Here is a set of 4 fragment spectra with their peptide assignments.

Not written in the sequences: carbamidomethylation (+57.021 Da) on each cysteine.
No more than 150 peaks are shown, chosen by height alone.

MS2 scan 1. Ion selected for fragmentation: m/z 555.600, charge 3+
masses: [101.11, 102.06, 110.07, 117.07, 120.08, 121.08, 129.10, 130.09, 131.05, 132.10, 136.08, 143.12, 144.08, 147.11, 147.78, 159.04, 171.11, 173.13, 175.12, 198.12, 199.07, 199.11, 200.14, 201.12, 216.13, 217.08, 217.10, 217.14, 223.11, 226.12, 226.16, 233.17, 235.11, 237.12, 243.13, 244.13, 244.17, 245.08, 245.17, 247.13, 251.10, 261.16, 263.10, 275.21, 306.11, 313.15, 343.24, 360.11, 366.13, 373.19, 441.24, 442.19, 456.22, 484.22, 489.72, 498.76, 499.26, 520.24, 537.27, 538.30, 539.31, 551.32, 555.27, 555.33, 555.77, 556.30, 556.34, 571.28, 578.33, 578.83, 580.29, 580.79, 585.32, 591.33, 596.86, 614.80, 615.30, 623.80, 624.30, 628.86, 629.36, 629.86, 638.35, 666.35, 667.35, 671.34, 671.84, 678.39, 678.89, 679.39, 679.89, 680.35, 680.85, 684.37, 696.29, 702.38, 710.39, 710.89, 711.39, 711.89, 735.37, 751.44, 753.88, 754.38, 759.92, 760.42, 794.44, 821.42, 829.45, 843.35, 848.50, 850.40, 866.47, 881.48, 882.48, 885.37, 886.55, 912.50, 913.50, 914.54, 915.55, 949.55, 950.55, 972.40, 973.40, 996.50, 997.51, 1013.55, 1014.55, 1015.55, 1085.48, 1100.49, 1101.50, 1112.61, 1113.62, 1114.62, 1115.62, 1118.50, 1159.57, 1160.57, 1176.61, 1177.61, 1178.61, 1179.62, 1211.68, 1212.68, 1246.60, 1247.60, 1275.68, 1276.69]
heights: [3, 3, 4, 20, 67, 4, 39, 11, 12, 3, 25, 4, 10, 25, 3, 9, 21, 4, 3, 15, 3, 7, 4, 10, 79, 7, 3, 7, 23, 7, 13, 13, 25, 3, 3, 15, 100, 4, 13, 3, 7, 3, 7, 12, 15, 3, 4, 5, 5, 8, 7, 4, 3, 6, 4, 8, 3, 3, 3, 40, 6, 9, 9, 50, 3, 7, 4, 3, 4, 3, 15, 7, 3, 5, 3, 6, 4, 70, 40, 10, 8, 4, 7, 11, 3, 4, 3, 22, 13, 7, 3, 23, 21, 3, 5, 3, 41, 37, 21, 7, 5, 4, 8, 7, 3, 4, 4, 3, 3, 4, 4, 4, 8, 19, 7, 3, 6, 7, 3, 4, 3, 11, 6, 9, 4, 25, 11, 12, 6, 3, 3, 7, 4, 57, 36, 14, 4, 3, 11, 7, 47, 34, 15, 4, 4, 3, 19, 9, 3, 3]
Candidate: (ac)-DFISYDSKDFEKK via the M+1 peak
How sure: very strong
Annotation:
623.80	y10²⁺
120.08	imm. F
624.30	y10²⁺ iso1
129.10	y1-H2O
136.08	imm. Y
996.50	y8
147.11	y1
680.35	y11²⁺
680.85	y11²⁺ iso1
881.48	y7
1246.60	y10
580.29	y9²⁺
275.21	y2
997.51	y8 iso1
1159.57	y9
666.35	y5
130.09	y1-NH3
1247.60	y10 iso1
555.27	parent³⁺
551.32	y4
753.88	y12²⁺
498.76	y8²⁺
754.38	y12²⁺ iso1
882.48	y7 iso1
441.24	y7²⁺
1160.57	y9 iso1
580.79	y9²⁺ iso1
614.80	y10-H2O²⁺
366.13	internal-SYD
671.34	y11-H2O²⁺
121.08	imm. F iso1
794.44	y6
615.30	y10-H2O²⁺ iso1
102.06	imm. E
667.35	y5 iso1
499.26	y8²⁺ iso1
520.24	internal-KDFE
671.84	y11-H2O²⁺ iso1
101.11	imm. K
571.28	y9-H2O²⁺

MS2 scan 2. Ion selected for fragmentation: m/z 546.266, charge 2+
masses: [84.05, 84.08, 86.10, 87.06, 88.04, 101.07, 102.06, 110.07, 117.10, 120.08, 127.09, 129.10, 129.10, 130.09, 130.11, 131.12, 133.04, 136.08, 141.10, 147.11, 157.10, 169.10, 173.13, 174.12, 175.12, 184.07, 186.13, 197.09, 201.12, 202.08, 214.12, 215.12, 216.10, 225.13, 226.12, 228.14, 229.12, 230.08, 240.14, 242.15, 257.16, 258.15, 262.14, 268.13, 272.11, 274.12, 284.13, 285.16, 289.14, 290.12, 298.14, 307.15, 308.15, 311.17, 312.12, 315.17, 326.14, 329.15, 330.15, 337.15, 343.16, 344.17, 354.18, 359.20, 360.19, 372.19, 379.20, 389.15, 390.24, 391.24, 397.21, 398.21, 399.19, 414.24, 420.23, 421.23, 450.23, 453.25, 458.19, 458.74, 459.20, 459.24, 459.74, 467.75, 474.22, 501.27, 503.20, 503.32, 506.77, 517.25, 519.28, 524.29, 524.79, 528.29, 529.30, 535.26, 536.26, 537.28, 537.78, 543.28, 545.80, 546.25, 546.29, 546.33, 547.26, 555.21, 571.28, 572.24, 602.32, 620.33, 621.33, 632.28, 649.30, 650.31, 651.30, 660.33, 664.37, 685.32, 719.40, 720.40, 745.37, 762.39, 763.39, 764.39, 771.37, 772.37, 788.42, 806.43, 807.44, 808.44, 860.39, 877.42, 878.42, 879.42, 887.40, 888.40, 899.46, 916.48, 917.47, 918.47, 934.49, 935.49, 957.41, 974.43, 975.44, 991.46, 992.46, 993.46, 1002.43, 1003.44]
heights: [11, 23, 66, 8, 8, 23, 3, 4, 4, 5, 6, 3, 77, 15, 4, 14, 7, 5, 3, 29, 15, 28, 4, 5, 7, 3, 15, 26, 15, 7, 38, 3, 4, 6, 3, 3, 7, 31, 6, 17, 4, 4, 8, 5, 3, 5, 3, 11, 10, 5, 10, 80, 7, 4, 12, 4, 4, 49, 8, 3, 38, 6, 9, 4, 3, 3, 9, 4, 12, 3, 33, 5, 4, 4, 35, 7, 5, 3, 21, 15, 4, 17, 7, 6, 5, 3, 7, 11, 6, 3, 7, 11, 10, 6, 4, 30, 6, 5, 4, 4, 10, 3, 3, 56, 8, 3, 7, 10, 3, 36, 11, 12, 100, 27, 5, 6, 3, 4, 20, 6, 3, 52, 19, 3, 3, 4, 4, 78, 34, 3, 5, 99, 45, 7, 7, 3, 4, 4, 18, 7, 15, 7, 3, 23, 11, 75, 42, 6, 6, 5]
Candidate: VNDINDLCK via the M+1 peak
How sure: very strong
Annotation:
649.30	y5
877.42	y7
307.15	y2
129.10	y1-H2O
991.46	y8
86.10	imm. L/I
762.39	y6
329.15	b3
878.42	y7 iso1
992.46	y8 iso1
214.12	b2
343.16	internal-NDI
420.23	y3
230.08	internal-ND
535.26	y4
147.11	y1
650.31	y5 iso1
197.09	b2-NH3
84.08	imm. K-NH3
974.43	y8-NH3
458.19	internal-DIND
763.39	y6 iso1
201.12	internal-DI-CO
186.13	a2
130.09	y1-NH3
632.28	y5-NH3
312.12	b3-NH3
975.44	y8-NH3 iso1
289.14	y2-H2O
88.04	imm. D
87.06	imm. N
330.15	b3 iso1
879.42	y7 iso2
229.12	internal-DI
308.15	y2 iso1
421.23	y3 iso1
503.20	internal-NDLC
202.08	internal-ND-CO
133.04	imm. C(cam)
993.46	y8 iso2
536.26	y4 iso1
344.17	internal-NDI iso1
860.39	y7-NH3
274.12	internal-LC
651.30	y5 iso2
290.12	y2-NH3
268.13	y4²⁺
130.11	y1-H2O iso1
459.20	internal-DIND iso1
389.15	internal-DLC
764.39	y6 iso2
745.37	y6-NH3
215.12	b2 iso1
517.25	y4-H2O
228.14	internal-IN

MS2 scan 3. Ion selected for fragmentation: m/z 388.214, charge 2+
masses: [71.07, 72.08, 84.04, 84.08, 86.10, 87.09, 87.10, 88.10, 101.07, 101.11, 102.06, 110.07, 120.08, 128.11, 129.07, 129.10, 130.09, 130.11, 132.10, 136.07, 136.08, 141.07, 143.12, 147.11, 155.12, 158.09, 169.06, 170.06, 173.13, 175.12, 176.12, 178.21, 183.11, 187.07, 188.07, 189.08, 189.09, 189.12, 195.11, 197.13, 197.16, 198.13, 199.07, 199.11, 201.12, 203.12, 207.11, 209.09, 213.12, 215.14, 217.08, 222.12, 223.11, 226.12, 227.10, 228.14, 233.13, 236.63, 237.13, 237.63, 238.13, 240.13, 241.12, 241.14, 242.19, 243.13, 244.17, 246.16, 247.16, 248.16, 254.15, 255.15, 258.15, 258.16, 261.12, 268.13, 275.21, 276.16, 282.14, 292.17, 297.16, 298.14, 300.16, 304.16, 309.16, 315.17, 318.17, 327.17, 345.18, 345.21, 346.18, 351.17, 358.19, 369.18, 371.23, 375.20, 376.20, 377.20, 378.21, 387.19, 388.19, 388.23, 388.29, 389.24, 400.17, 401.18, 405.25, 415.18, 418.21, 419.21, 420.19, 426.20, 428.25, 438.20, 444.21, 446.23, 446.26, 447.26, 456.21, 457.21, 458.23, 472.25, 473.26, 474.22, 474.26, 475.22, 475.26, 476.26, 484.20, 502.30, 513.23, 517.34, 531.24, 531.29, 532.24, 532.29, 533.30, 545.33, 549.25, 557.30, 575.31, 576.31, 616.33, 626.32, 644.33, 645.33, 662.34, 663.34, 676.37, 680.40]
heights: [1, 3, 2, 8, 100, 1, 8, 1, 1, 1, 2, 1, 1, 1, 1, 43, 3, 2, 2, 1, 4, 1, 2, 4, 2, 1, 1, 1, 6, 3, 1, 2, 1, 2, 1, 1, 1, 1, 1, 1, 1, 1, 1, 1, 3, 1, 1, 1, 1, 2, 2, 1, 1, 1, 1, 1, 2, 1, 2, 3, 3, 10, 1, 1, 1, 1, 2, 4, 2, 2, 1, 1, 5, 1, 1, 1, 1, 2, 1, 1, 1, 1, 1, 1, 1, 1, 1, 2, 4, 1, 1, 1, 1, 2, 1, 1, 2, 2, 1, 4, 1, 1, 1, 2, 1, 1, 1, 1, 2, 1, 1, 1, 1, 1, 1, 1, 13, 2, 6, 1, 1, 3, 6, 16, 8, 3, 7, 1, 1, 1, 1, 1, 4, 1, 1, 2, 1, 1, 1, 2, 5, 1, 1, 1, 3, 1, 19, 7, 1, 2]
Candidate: LSAN(deam)EKI
How sure: very strong
Annotation:
86.10	imm. L/I
662.34	y6
240.13	internal-EK-H2O
87.10	imm. L/I iso1
84.08	imm. K-NH3
663.34	y6 iso1
173.13	a2
258.15	internal-EK
575.31	y5
644.33	b6
201.12	b2
102.06	imm. E
187.07	internal-AN(deam)
132.10	y1
369.18	b4-H2O
557.30	y5-H2O
84.04	imm. E-H2O
244.17	a3
576.31	y5 iso1
254.15	b3-H2O
241.14	internal-EK-H2O iso1
645.33	b6 iso1
616.33	a6
371.23	y3-H2O
101.11	imm. K
444.21	internal-AN(deam)EK
242.19	y2-H2O
183.11	b2-H2O
88.10	imm. L/I iso2
626.32	b6-H2O

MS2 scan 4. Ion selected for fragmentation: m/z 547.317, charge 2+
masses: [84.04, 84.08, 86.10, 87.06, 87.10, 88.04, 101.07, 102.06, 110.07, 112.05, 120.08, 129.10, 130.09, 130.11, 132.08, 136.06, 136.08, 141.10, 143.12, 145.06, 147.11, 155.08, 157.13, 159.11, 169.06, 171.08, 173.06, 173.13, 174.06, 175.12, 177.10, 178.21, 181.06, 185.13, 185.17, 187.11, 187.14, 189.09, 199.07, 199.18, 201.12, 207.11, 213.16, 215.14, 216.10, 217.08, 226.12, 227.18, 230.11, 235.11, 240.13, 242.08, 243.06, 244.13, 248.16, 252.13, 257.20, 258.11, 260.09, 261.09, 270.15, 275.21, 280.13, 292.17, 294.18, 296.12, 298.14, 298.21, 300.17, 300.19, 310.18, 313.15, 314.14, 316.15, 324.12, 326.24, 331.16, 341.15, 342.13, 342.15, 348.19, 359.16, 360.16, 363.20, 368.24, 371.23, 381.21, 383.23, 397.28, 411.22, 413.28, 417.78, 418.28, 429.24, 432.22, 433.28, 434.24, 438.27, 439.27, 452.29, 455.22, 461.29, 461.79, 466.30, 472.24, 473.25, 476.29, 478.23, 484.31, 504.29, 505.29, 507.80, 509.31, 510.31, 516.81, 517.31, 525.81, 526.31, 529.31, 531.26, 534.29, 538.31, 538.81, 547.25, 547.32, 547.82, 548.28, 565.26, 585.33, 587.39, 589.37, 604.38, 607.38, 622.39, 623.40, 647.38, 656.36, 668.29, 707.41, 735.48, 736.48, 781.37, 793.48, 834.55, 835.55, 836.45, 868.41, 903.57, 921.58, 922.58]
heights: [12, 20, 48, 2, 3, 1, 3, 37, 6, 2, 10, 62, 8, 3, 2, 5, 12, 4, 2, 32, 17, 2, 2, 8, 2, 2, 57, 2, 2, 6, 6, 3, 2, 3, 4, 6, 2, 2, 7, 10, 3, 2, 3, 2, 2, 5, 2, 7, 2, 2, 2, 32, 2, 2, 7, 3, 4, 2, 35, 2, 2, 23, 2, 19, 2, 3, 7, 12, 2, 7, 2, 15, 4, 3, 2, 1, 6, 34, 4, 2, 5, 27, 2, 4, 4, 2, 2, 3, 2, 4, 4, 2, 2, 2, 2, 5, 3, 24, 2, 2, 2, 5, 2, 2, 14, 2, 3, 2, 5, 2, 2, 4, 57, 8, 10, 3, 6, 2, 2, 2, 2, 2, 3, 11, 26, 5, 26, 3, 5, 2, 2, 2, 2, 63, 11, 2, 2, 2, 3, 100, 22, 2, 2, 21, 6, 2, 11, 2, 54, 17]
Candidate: N(deam)DKIIAYKK
How sure: very strong
Annotation:
735.48	y6
622.39	y5
129.10	y1-H2O
509.31	y4
86.10	imm. L/I
341.15	b3-H2O
359.16	b3
547.32	parent²⁺
438.27	y3
275.21	y2
736.48	y6 iso1
84.08	imm. K-NH3
292.17	internal-YK
147.11	y1
472.24	b4
298.21	internal-IIA
136.08	imm. Y
623.40	y5 iso1
199.18	internal-II-CO
130.09	y1-NH3
510.31	y4 iso1
227.18	internal-II
331.16	a3
585.33	b5
348.19	internal-IAY
547.82	parent²⁺ iso1
342.13	b3-NH3
257.20	y2-H2O
368.24	y6²⁺
363.20	internal-AYK
130.11	y1-H2O iso1
185.13	internal-IA
87.10	imm. L/I iso1
538.81	parent-NH3²⁺
476.29	internal-IAYK
455.22	b4-NH3
360.16	b3 iso1
244.13	internal-DK
439.27	y3 iso1
656.36	b6
473.25	b4 iso1
207.11	internal-AY-CO
342.15	b3-H2O iso1
235.11	internal-AY
538.31	parent-H2O²⁺
157.13	internal-IA-CO
88.04	a1

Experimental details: The sample under study is from Borreliella burgdorferi. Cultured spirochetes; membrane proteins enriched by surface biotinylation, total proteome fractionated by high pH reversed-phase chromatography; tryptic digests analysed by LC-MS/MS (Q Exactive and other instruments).